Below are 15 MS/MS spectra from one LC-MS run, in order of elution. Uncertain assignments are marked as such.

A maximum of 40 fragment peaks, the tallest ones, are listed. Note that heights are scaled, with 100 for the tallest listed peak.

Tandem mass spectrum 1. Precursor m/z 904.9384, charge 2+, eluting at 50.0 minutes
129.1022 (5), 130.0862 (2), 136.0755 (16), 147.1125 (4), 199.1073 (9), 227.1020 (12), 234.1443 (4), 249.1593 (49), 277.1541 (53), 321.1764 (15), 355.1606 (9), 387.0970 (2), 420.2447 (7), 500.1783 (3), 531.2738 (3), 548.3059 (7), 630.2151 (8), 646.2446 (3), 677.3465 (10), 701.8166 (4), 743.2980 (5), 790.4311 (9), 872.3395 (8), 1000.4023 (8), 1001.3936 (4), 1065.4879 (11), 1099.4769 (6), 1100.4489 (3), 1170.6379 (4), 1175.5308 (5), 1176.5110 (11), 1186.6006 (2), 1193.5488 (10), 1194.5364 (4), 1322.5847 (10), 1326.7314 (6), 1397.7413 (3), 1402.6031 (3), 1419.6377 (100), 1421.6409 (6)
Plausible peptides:
1. YLIPEQC[+57.0215]DLEQVSSK (0.99)
Matched intensity: 86%
Cleavages seen: 12 of 14
Measured neutral mass: 1807.862 Da
Residues whose order the peaks leave open: Y1-L2, C7-D8
Annotated peaks:
129.1022 5 y1-H2O
130.0862 2 y1-NH3
136.0755 16 immonium Y
147.1125 4 y1
199.1073 9 int. PE-CO
227.1020 12 int. PE
234.1443 4 y2
249.1593 49 a2
277.1541 53 b2
321.1764 15 y3
355.1606 9 int. PEQ
387.0970 2 unassigned
420.2447 7 y4
500.1783 3 unassigned
531.2738 3 y5-NH3
548.3059 7 y5
630.2151 8 int. PEQC[+57.0215]D
646.2446 3 unassigned
677.3465 10 y6
701.8166 4 y12-NH3++
743.2980 5 int. PEQC[+57.0215]DL
790.4311 9 y7
872.3395 8 unassigned
1000.4023 8 unassigned
1001.3936 4 unassigned
1065.4879 11 y9
1099.4769 6 unassigned
1100.4489 3 unassigned
1170.6379 4 unassigned
1175.5308 5 y10-H2O
1176.5110 11 y10-NH3
1186.6006 2 unassigned
1193.5488 10 y10
1194.5364 4 unassigned
1322.5847 10 y11
1326.7314 6 unassigned
1397.7413 3 unassigned
1402.6031 3 y12-NH3
1419.6377 100 y12
1421.6409 6 unassigned

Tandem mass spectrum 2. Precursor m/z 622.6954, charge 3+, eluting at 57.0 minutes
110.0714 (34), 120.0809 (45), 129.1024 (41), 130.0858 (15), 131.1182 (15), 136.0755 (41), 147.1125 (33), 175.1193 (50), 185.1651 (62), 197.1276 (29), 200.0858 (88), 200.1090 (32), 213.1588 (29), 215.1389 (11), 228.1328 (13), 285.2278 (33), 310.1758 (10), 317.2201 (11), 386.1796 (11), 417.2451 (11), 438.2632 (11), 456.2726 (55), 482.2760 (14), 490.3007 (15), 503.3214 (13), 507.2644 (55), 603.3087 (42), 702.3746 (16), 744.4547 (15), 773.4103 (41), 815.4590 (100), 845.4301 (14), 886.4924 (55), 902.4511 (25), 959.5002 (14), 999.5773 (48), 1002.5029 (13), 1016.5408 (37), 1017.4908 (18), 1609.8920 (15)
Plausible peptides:
1. IVLENANILAPHVHGIR (0.90)
Matched intensity: 32%
Cleavages seen: 6 of 16
Measured neutral mass: 1865.064 Da
Residues whose order the peaks leave open: I1-V2, L3-I8, P11-V13, H14-I16
Annotated peaks:
110.0714 34 immonium H
120.0809 45 unassigned
129.1024 41 unassigned
130.0858 15 unassigned
131.1182 15 unassigned
136.0755 41 unassigned
147.1125 33 unassigned
175.1193 50 y1
185.1651 62 a2
197.1276 29 unassigned
200.0858 88 unassigned
200.1090 32 unassigned
213.1588 29 b2
215.1389 11 unassigned
228.1328 13 unassigned
285.2278 33 unassigned
310.1758 10 unassigned
317.2201 11 unassigned
386.1796 11 unassigned
417.2451 11 unassigned
438.2632 11 unassigned
456.2726 55 unassigned
482.2760 14 y4
490.3007 15 unassigned
503.3214 13 unassigned
507.2644 55 unassigned
603.3087 42 unassigned
702.3746 16 unassigned
744.4547 15 unassigned
773.4103 41 unassigned
815.4590 100 y7
845.4301 14 unassigned
886.4924 55 y8
902.4511 25 unassigned
959.5002 14 unassigned
999.5773 48 y9
1002.5029 13 unassigned
1016.5408 37 unassigned
1017.4908 18 unassigned
1609.8920 15 unassigned
Likely interfering peptide: LTQEAVADLER, charge 2, m/z 622.83; its peaks: b2 at 215.14; y3 at 417.25; y5 at 603.31; y6 at 702.37; y7 at 773.41; y8 at 902.45

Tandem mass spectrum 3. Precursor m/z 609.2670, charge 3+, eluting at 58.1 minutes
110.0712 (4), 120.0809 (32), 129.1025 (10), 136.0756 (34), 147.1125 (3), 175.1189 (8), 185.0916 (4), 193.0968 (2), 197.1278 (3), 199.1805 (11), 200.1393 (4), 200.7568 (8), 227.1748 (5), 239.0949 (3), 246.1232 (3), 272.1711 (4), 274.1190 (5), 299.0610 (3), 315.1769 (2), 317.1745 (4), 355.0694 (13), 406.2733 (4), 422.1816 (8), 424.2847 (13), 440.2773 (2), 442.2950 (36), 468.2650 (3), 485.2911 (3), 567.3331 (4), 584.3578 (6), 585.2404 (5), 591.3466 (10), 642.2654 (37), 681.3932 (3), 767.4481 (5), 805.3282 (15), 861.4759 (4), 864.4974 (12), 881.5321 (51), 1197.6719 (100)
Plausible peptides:
1. LISWYDNEYGYSC[+57.0215]R (0.90)
Matched intensity: 25%
Cleavages seen: 6 of 13
Measured neutral mass: 1824.779 Da
Residues whose order the peaks leave open: S3-E8, S12-C13
Annotated peaks:
110.0712 4 unassigned
120.0809 32 unassigned
129.1025 10 unassigned
136.0756 34 immonium Y
147.1125 3 unassigned
175.1189 8 y1
185.0916 4 unassigned
193.0968 2 unassigned
197.1278 3 unassigned
199.1805 11 a2
200.1393 4 unassigned
200.7568 8 unassigned
227.1748 5 b2
239.0949 3 unassigned
246.1232 3 unassigned
272.1711 4 unassigned
274.1190 5 unassigned
299.0610 3 unassigned
315.1769 2 unassigned
317.1745 4 unassigned
355.0694 13 unassigned
406.2733 4 unassigned
422.1816 8 y3
424.2847 13 unassigned
440.2773 2 unassigned
442.2950 36 unassigned
468.2650 3 unassigned
485.2911 3 unassigned
567.3331 4 unassigned
584.3578 6 unassigned
585.2404 5 y4
591.3466 10 unassigned
642.2654 37 y5
681.3932 3 unassigned
767.4481 5 unassigned
805.3282 15 y6
861.4759 4 unassigned
864.4974 12 unassigned
881.5321 51 unassigned
1197.6719 100 unassigned

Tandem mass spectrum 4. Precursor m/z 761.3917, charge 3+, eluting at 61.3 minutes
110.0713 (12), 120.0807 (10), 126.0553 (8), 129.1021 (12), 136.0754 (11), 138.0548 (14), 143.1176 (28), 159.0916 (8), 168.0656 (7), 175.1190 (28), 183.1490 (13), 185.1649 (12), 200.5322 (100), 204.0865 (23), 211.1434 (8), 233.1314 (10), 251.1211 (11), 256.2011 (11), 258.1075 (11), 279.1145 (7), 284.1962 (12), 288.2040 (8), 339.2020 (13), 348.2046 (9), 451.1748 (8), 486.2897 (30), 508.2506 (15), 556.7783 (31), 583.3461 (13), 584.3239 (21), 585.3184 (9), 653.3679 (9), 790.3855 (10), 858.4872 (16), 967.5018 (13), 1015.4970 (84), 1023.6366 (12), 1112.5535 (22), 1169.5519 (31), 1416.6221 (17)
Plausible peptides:
1. LVQEIIAVSC[+57.0215]GPPQC[+57.0215]QDVIR (0.90)
Matched intensity: 39%
Cleavages seen: 8 of 19
Measured neutral mass: 2281.153 Da
Residues whose order the peaks leave open: L1-I5, I6-V8, S9-C10, P13-Q14, C15-V18
Annotated peaks:
110.0713 12 unassigned
120.0807 10 unassigned
126.0553 8 unassigned
129.1021 12 unassigned
136.0754 11 unassigned
138.0548 14 unassigned
143.1176 28 unassigned
159.0916 8 unassigned
168.0656 7 unassigned
175.1190 28 y1
183.1490 13 unassigned
185.1649 12 a2
200.5322 100 unassigned
204.0865 23 unassigned
211.1434 8 unassigned
233.1314 10 unassigned
251.1211 11 unassigned
256.2011 11 unassigned
258.1075 11 unassigned
279.1145 7 unassigned
284.1962 12 int. IAV
288.2040 8 y2
339.2020 13 unassigned
348.2046 9 unassigned
451.1748 8 unassigned
486.2897 30 unassigned
508.2506 15 y8++
556.7783 31 y9++
583.3461 13 b5
584.3239 21 unassigned
585.3184 9 unassigned
653.3679 9 unassigned
790.3855 10 y6
858.4872 16 unassigned
967.5018 13 unassigned
1015.4970 84 y8
1023.6366 12 unassigned
1112.5535 22 y9
1169.5519 31 y10
1416.6221 17 y12

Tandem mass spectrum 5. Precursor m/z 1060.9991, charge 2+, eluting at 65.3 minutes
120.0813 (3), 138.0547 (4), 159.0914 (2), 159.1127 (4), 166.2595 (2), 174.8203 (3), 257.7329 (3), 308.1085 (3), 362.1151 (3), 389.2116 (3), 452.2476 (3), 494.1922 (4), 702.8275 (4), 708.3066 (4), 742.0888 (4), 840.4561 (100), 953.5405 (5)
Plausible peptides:
1. FC[+57.0215]WC[+57.0215]EASGGIIPPSAVQGGK (0.90)
Matched intensity: 81%
Cleavages seen: 5 of 19
Measured neutral mass: 2119.984 Da
Residues whose order the peaks leave open: F1-C2, C4-I10, P12-V16, Q17-K20
Annotated peaks:
120.0813 3 immonium F
138.0547 4 unassigned
159.0914 2 immonium W
159.1127 4 unassigned
166.2595 2 unassigned
174.8203 3 unassigned
257.7329 3 unassigned
308.1085 3 b2
362.1151 3 unassigned
389.2116 3 y4
452.2476 3 int. PPSAV
494.1922 4 b3
702.8275 4 unassigned
708.3066 4 unassigned
742.0888 4 unassigned
840.4561 100 y9
953.5405 5 y10

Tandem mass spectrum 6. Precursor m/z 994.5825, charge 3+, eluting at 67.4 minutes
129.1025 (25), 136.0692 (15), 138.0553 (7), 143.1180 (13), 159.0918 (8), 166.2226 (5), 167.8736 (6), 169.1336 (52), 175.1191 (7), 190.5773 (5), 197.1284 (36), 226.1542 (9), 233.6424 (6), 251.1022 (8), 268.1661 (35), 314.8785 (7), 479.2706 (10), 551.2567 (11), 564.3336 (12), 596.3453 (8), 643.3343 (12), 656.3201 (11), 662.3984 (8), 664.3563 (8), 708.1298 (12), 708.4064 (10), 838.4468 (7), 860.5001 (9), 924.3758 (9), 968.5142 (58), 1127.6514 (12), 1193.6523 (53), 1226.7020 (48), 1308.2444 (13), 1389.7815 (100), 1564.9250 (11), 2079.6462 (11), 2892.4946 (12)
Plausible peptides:
1. AVPVPVDRPVPVPVAVPVPKPYPVHVEK (0.90)
Matched intensity: 70%
Cleavages seen: 9 of 27
Measured neutral mass: 2980.726 Da
Residues whose order the peaks leave open: A1-P3, P5-P11, V14-V16, P17-V18, P19-K20, P21-Y22, P23-K28
Annotated peaks:
129.1025 25 y1-H2O
136.0692 15 unassigned
138.0553 7 unassigned
143.1180 13 a2
159.0918 8 unassigned
166.2226 5 unassigned
167.8736 6 unassigned
169.1336 52 int. VP-CO
175.1191 7 unassigned
190.5773 5 unassigned
197.1284 36 int. VP
226.1542 9 int. PK
233.6424 6 unassigned
251.1022 8 unassigned
268.1661 35 b3
314.8785 7 unassigned
479.2706 10 unassigned
551.2567 11 unassigned
564.3336 12 b11++
596.3453 8 unassigned
643.3343 12 unassigned
656.3201 11 unassigned
662.3984 8 b13++
664.3563 8 unassigned
708.1298 12 unassigned
708.4064 10 y6
838.4468 7 unassigned
860.5001 9 unassigned
924.3758 9 unassigned
968.5142 58 y8
1127.6514 12 b11
1193.6523 53 y10
1226.7020 48 b12
1308.2444 13 y24++
1389.7815 100 y12
1564.9250 11 unassigned
2079.6462 11 unassigned
2892.4946 12 unassigned

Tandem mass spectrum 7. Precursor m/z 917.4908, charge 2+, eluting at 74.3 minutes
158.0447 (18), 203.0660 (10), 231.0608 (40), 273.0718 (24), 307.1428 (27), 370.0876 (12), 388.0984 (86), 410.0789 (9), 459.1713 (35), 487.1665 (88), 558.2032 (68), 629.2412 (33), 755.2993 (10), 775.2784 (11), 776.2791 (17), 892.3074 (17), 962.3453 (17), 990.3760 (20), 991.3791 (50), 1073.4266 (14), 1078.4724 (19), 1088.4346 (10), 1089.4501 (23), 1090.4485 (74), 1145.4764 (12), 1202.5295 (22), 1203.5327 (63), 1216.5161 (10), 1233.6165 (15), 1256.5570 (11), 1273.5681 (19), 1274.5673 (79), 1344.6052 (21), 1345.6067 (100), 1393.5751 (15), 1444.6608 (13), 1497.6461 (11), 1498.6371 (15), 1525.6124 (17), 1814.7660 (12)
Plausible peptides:
1. IFIGGLPNYLNEEQVK (0.60)
2. other (0.40)
Measured neutral mass: 1832.967 Da
Annotated peaks:
158.0447 18 unassigned
203.0660 10 unassigned
231.0608 40 unassigned
273.0718 24 unassigned
307.1428 27 unassigned
370.0876 12 unassigned
388.0984 86 unassigned
410.0789 9 unassigned
459.1713 35 unassigned
487.1665 88 unassigned
558.2032 68 unassigned
629.2412 33 unassigned
755.2993 10 unassigned
775.2784 11 unassigned
776.2791 17 unassigned
892.3074 17 unassigned
962.3453 17 unassigned
990.3760 20 unassigned
991.3791 50 unassigned
1073.4266 14 unassigned
1078.4724 19 unassigned
1088.4346 10 unassigned
1089.4501 23 unassigned
1090.4485 74 unassigned
1145.4764 12 unassigned
1202.5295 22 unassigned
1203.5327 63 unassigned
1216.5161 10 unassigned
1233.6165 15 y10
1256.5570 11 unassigned
1273.5681 19 unassigned
1274.5673 79 unassigned
1344.6052 21 unassigned
1345.6067 100 unassigned
1393.5751 15 unassigned
1444.6608 13 unassigned
1497.6461 11 unassigned
1498.6371 15 unassigned
1525.6124 17 unassigned
1814.7660 12 unassigned

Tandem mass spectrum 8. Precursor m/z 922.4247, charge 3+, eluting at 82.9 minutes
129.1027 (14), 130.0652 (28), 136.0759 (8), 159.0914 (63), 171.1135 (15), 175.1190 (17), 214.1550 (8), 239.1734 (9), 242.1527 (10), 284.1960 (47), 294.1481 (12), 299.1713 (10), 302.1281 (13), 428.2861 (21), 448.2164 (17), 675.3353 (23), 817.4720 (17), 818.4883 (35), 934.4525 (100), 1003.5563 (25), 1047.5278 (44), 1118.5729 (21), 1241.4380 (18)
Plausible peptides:
1. QISGVDDQGWC[+57.0215]GASWAISTAQVASDR (0.90)
Matched intensity: 57%
Cleavages seen: 7 of 25
Measured neutral mass: 2764.252 Da
Residues whose order the peaks leave open: Q1-I2, S3-W15, S18-A20, Q21-V22, A23-D25
Annotated peaks:
129.1027 14 unassigned
130.0652 28 unassigned
136.0759 8 unassigned
159.0914 63 immonium W
171.1135 15 int. VA
175.1190 17 y1
214.1550 8 a2
239.1734 9 unassigned
242.1527 10 b2
284.1960 47 unassigned
294.1481 12 unassigned
299.1713 10 int. AQV
302.1281 13 unassigned
428.2861 21 unassigned
448.2164 17 y4
675.3353 23 y6
817.4720 17 unassigned
818.4883 35 unassigned
934.4525 100 y9
1003.5563 25 unassigned
1047.5278 44 y10
1118.5729 21 y11
1241.4380 18 unassigned

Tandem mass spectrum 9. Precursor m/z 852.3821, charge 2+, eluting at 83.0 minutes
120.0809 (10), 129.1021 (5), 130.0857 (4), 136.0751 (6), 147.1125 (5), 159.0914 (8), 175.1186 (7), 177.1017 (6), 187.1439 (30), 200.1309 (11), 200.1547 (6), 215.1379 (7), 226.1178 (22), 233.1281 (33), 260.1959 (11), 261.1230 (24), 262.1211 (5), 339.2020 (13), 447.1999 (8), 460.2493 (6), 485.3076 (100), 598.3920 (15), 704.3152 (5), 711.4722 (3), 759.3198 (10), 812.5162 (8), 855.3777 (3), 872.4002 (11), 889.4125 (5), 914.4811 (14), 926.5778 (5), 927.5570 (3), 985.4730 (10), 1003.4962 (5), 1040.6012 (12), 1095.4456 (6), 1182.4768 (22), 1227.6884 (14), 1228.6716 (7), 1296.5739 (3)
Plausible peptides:
1. GFGFLSFEDEDAVDR (0.90)
Matched intensity: 14%
Cleavages seen: 6 of 14
Measured neutral mass: 1702.750 Da
Residues whose order the peaks leave open: G1-G3, F4-L5, F7-D9, E10-D11, A12-D14
Annotated peaks:
120.0809 10 immonium F
129.1021 5 unassigned
130.0857 4 unassigned
136.0751 6 unassigned
147.1125 5 unassigned
159.0914 8 unassigned
175.1186 7 y1
177.1017 6 a2
187.1439 30 unassigned
200.1309 11 unassigned
200.1547 6 unassigned
215.1379 7 unassigned
226.1178 22 unassigned
233.1281 33 unassigned
260.1959 11 unassigned
261.1230 24 unassigned
262.1211 5 b3
339.2020 13 unassigned
447.1999 8 unassigned
460.2493 6 y4
485.3076 100 unassigned
598.3920 15 unassigned
704.3152 5 y6
711.4722 3 unassigned
759.3198 10 unassigned
812.5162 8 unassigned
855.3777 3 unassigned
872.4002 11 unassigned
889.4125 5 unassigned
914.4811 14 unassigned
926.5778 5 unassigned
927.5570 3 unassigned
985.4730 10 unassigned
1003.4962 5 unassigned
1040.6012 12 unassigned
1095.4456 6 y9
1182.4768 22 y10
1227.6884 14 unassigned
1228.6716 7 unassigned
1296.5739 3 unassigned
Likely interfering peptide: TLPYWNNTIIPQLK, charge 2, m/z 850.97; its peaks: y1 at 147.11; b2 at 215.14; y2 at 260.20; y4 at 485.31; y5 at 598.39; y6 at 711.47; y7 at 812.52; b7 at 889.41; y9 at 1040.60

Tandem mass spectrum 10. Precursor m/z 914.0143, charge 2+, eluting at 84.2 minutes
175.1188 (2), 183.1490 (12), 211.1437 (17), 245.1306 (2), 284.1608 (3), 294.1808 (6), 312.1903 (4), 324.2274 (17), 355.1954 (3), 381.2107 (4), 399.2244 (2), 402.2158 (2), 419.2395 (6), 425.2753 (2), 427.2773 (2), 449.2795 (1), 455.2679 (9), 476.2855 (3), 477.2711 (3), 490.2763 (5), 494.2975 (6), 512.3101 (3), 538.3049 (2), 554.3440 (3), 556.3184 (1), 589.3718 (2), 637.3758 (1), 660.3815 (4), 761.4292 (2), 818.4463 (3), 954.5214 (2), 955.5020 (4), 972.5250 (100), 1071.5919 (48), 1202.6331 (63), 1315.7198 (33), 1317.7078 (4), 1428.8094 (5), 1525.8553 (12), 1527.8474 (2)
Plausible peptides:
1. LSTPIIMVGPGTGIAPFR (0.99)
Matched intensity: 93%
Cleavages seen: 12 of 17
Measured neutral mass: 1826.014 Da
Residues whose order the peaks leave open: L1-T3, G9-P10, G13-I14, P16-F17
Annotated peaks:
175.1188 2 y1
183.1490 12 int. PI-CO
211.1437 17 int. PI
245.1306 2 int. IM
284.1608 3 b3-H2O
294.1808 6 int. TPI-H2O
312.1903 4 int. TPI
324.2274 17 int. PII
355.1954 3 unassigned
381.2107 4 b4-H2O
399.2244 2 b4
402.2158 2 y3-NH3
419.2395 6 y3
425.2753 2 int. TPII
427.2773 2 unassigned
449.2795 1 unassigned
455.2679 9 int. PIIM
476.2855 3 unassigned
477.2711 3 unassigned
490.2763 5 y4
494.2975 6 b5-H2O
512.3101 3 b5
538.3049 2 unassigned
554.3440 3 unassigned
556.3184 1 unassigned
589.3718 2 unassigned
637.3758 1 unassigned
660.3815 4 y6
761.4292 2 y7
818.4463 3 y8
954.5214 2 y10-H2O
955.5020 4 y10-NH3
972.5250 100 y10
1071.5919 48 y11
1202.6331 63 y12
1315.7198 33 y13
1317.7078 4 unassigned
1428.8094 5 y14
1525.8553 12 y15
1527.8474 2 unassigned

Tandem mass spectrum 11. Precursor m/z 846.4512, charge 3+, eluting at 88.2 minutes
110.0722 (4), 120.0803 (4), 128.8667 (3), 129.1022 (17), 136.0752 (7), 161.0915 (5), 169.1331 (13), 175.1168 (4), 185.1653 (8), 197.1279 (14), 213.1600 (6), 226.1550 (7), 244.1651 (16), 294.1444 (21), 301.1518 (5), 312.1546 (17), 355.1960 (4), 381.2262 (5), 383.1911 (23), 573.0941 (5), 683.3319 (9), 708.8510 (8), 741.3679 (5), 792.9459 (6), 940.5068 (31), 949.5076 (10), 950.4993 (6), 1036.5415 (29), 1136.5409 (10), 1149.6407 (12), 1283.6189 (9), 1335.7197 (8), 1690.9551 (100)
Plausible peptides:
1. [-17.0265]-QTVASNVLVGSYSVLSNQGGLVHPK (0.90)
Matched intensity: 45%
Cleavages seen: 9 of 24
Measured neutral mass: 2536.332 Da
Residues whose order the peaks leave open: Q1-V3, S5-V7, L8-Y12, S13-V14, N17-V22, P24-K25
Annotated peaks:
110.0722 4 immonium H
120.0803 4 unassigned
128.8667 3 unassigned
129.1022 17 y1-H2O
136.0752 7 immonium Y
161.0915 5 unassigned
169.1331 13 unassigned
175.1168 4 unassigned
185.1653 8 unassigned
197.1279 14 unassigned
213.1600 6 unassigned
226.1550 7 y2-H2O
244.1651 16 y2
294.1444 21 b3-H2O
301.1518 5 int. SNV
312.1546 17 b3
355.1960 4 a4
381.2262 5 y3
383.1911 23 b4
573.0941 5 unassigned
683.3319 9 b7
708.8510 8 unassigned
741.3679 5 unassigned
792.9459 6 unassigned
940.5068 31 unassigned
949.5076 10 y9
950.4993 6 unassigned
1036.5415 29 y10
1136.5409 10 unassigned
1149.6407 12 y11
1283.6189 9 unassigned
1335.7197 8 y13
1690.9551 100 unassigned

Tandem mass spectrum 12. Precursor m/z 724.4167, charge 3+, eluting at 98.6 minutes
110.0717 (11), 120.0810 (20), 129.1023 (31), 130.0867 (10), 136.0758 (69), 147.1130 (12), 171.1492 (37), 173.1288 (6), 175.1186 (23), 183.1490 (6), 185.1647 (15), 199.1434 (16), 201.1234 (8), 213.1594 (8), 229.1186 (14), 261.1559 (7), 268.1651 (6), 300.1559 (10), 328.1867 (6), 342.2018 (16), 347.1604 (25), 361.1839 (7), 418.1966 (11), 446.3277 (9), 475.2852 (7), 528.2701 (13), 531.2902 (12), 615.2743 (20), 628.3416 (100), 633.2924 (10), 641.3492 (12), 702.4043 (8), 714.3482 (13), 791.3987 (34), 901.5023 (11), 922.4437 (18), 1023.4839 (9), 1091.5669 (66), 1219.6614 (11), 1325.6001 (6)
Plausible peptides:
1. VVIDLIDAIKPGSVNYDLVK (0.90)
Matched intensity: 40%
Cleavages seen: 5 of 19
Measured neutral mass: 2170.228 Da
Residues whose order the peaks leave open: I3-D7, A8-I9, P11-V19
Annotated peaks:
110.0717 11 unassigned
120.0810 20 unassigned
129.1023 31 y1-H2O
130.0867 10 y1-NH3
136.0758 69 immonium Y
147.1130 12 y1
171.1492 37 a2
173.1288 6 unassigned
175.1186 23 unassigned
183.1490 6 unassigned
185.1647 15 unassigned
199.1434 16 b2
201.1234 8 unassigned
213.1594 8 unassigned
229.1186 14 unassigned
261.1559 7 unassigned
268.1651 6 unassigned
300.1559 10 int. IDA
328.1867 6 int. VID
342.2018 16 int. IDL
347.1604 25 unassigned
361.1839 7 unassigned
418.1966 11 unassigned
446.3277 9 unassigned
475.2852 7 unassigned
528.2701 13 unassigned
531.2902 12 unassigned
615.2743 20 unassigned
628.3416 100 unassigned
633.2924 10 unassigned
641.3492 12 unassigned
702.4043 8 y13++
714.3482 13 unassigned
791.3987 34 unassigned
901.5023 11 unassigned
922.4437 18 unassigned
1023.4839 9 unassigned
1091.5669 66 y10
1219.6614 11 y11
1325.6001 6 unassigned

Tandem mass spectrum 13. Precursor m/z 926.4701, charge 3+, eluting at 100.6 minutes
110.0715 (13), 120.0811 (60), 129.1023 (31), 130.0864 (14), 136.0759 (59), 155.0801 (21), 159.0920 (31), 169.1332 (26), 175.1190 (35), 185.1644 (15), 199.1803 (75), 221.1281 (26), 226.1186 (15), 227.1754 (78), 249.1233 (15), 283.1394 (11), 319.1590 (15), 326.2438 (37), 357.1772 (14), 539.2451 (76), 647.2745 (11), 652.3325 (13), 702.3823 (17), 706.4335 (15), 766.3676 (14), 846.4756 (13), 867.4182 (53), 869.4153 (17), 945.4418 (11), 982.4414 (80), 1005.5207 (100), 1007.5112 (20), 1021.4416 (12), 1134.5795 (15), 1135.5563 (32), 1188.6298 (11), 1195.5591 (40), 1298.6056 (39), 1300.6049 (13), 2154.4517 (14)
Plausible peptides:
1. LIVIDGPVTWTSNSVNVDTNIGYGDK (0.90)
Matched intensity: 53%
Cleavages seen: 9 of 25
Measured neutral mass: 2776.388 Da
Residues whose order the peaks leave open: I4-V15, N16-V17, G22-Y23, G24-K26
Annotated peaks:
110.0715 13 unassigned
120.0811 60 unassigned
129.1023 31 y1-H2O
130.0864 14 y1-NH3
136.0759 59 immonium Y
155.0801 21 int. GP
159.0920 31 immonium W
169.1332 26 unassigned
175.1190 35 unassigned
185.1644 15 unassigned
199.1803 75 a2
221.1281 26 unassigned
226.1186 15 unassigned
227.1754 78 b2
249.1233 15 unassigned
283.1394 11 unassigned
319.1590 15 y3
326.2438 37 b3
357.1772 14 unassigned
539.2451 76 y5
647.2745 11 unassigned
652.3325 13 y6
702.3823 17 unassigned
706.4335 15 unassigned
766.3676 14 y7
846.4756 13 unassigned
867.4182 53 y8
869.4153 17 unassigned
945.4418 11 unassigned
982.4414 80 y9
1005.5207 100 unassigned
1007.5112 20 unassigned
1021.4416 12 unassigned
1134.5795 15 unassigned
1135.5563 32 unassigned
1188.6298 11 unassigned
1195.5591 40 y11
1298.6056 39 unassigned
1300.6049 13 unassigned
2154.4517 14 unassigned

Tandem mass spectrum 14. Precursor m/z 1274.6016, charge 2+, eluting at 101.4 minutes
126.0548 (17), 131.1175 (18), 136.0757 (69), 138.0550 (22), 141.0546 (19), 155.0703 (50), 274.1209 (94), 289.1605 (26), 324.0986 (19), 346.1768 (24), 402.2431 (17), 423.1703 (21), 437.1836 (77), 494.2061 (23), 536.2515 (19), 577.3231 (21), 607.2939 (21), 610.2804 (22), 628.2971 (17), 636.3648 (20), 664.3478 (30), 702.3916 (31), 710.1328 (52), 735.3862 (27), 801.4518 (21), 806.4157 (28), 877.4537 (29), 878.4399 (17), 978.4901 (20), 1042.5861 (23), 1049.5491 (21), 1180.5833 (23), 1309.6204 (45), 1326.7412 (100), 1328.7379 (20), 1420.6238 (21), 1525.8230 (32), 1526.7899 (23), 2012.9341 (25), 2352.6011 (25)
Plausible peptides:
1. LC[+57.0215]YVALDFEQEMATAAASTSLEK (0.99)
Matched intensity: 48%
Cleavages seen: 12 of 22
Measured neutral mass: 2547.189 Da
Residues whose order the peaks leave open: L1-C2, L6-Q10, A13-T14, T19-K23
Annotated peaks:
126.0548 17 unassigned
131.1175 18 unassigned
136.0757 69 immonium Y
138.0550 22 unassigned
141.0546 19 unassigned
155.0703 50 unassigned
274.1209 94 b2
289.1605 26 unassigned
324.0986 19 int. C[+57.0215]Y
346.1768 24 unassigned
402.2431 17 unassigned
423.1703 21 int. C[+57.0215]YV
437.1836 77 b3
494.2061 23 int. C[+57.0215]YVA
536.2515 19 b4
577.3231 21 y5
607.2939 21 b5
610.2804 22 unassigned
628.2971 17 unassigned
636.3648 20 unassigned
664.3478 30 y6
702.3916 31 unassigned
710.1328 52 unassigned
735.3862 27 y7
801.4518 21 unassigned
806.4157 28 y8
877.4537 29 y9
878.4399 17 unassigned
978.4901 20 unassigned
1042.5861 23 unassigned
1049.5491 21 y11
1180.5833 23 y12
1309.6204 45 y13
1326.7412 100 unassigned
1328.7379 20 unassigned
1420.6238 21 unassigned
1525.8230 32 unassigned
1526.7899 23 unassigned
2012.9341 25 y19
2352.6011 25 unassigned

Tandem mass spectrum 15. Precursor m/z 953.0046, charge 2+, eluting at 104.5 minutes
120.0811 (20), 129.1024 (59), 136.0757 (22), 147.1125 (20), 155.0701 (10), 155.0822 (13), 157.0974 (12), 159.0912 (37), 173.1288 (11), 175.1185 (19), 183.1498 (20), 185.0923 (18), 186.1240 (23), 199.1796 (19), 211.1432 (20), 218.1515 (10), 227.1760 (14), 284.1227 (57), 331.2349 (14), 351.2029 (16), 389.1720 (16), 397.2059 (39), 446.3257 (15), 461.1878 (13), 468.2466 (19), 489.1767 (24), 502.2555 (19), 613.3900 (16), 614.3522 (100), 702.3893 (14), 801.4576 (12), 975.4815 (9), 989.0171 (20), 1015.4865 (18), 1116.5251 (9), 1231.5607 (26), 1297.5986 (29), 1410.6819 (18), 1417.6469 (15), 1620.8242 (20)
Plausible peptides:
1. VGKPIIC[+57.0215]ATQMLESMVK (0.90)
Matched intensity: 18%
Cleavages seen: 5 of 16
Measured neutral mass: 1903.995 Da
Residues whose order the peaks leave open: V1-G2, P4-I5, C7-V16
Annotated peaks:
120.0811 20 unassigned
129.1024 59 a2
136.0757 22 unassigned
147.1125 20 y1
155.0701 10 unassigned
155.0822 13 unassigned
157.0974 12 b2
159.0912 37 unassigned
173.1288 11 unassigned
175.1185 19 unassigned
183.1498 20 unassigned
185.0923 18 unassigned
186.1240 23 unassigned
199.1796 19 unassigned
211.1432 20 unassigned
218.1515 10 unassigned
227.1760 14 unassigned
284.1227 57 unassigned
331.2349 14 unassigned
351.2029 16 unassigned
389.1720 16 unassigned
397.2059 39 unassigned
446.3257 15 unassigned
461.1878 13 unassigned
468.2466 19 unassigned
489.1767 24 unassigned
502.2555 19 unassigned
613.3900 16 unassigned
614.3522 100 unassigned
702.3893 14 unassigned
801.4576 12 unassigned
975.4815 9 unassigned
989.0171 20 unassigned
1015.4865 18 unassigned
1116.5251 9 unassigned
1231.5607 26 unassigned
1297.5986 29 y11
1410.6819 18 y12
1417.6469 15 unassigned
1620.8242 20 y14

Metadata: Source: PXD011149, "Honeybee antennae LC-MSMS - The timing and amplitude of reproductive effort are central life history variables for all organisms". The sample was obtained from Apis mellifera. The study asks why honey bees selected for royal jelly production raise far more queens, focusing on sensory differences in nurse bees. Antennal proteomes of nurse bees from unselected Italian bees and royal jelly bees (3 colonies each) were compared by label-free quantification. Cleavage enzyme: trypsin. MS instrument: Q Exactive.